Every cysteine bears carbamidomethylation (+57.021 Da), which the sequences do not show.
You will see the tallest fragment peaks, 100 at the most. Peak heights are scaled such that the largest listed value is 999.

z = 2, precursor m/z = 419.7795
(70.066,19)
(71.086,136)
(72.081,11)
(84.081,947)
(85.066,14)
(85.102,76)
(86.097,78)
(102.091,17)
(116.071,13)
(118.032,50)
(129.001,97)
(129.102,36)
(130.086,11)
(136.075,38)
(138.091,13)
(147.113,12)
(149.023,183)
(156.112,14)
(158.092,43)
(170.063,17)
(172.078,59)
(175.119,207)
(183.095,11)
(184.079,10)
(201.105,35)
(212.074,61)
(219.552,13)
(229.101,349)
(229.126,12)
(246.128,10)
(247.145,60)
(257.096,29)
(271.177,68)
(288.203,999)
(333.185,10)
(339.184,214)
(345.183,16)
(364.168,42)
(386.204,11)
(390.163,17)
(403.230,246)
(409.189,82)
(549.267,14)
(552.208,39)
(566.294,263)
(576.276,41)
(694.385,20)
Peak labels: none made
Ranked matches: no reliable match

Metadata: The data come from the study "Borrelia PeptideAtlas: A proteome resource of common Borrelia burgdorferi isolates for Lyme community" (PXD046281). Organism of origin: Borreliella burgdorferi. Sample details: strain: B31-5A4; method: Q Exactive.